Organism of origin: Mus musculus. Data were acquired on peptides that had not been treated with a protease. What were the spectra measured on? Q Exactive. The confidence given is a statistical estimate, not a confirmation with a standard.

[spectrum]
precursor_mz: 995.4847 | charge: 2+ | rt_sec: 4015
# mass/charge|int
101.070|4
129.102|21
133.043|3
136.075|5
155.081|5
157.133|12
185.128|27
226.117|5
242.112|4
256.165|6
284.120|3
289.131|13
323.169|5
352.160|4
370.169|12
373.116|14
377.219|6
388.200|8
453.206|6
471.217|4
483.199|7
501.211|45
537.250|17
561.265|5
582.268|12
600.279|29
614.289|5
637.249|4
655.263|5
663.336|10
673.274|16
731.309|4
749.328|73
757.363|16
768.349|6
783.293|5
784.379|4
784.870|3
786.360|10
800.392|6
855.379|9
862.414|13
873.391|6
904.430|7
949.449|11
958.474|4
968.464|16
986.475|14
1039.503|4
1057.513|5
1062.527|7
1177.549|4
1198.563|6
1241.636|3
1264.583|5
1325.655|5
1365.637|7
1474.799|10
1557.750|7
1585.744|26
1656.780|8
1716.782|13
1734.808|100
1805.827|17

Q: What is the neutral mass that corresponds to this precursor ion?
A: Evaluating 2 × (m/z − 1.00728) gives 1988.955 Da.

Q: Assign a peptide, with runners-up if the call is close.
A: ALAPGSQTSDLSLPDC[Carbamidomethyl]KVM, very high, 99%

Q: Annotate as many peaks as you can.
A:
- immonium Q, 101.070
- immonium C(cam), 133.043
- internal PG, 155.081
- a2, 157.133
- b2, 185.128
- internal APG, 226.117
- internal PGS, 242.112
- b3, 256.165
- internal C[Carbamidomethyl]K, 289.131
- internal PGSQ, 370.169
- internal PDC[Carbamidomethyl], 373.116
- y3, 377.219
- internal C[Carbamidomethyl]KV, 388.200
- internal PGSQT, 471.217
- internal PDC[Carbamidomethyl]K, 501.211
- y4, 537.250
- internal PDC[Carbamidomethyl]KV, 600.279
- y6-H2O, 731.309
- y6, 749.328
- y7, 862.414
- y8, 949.449
- p-H2O(2+), 986.475
- y9, 1062.527
- y10, 1177.549
- b13, 1241.636
- y11, 1264.583
- y12, 1365.637
- y16-H2O, 1716.782
- y16, 1734.808
- y17, 1805.827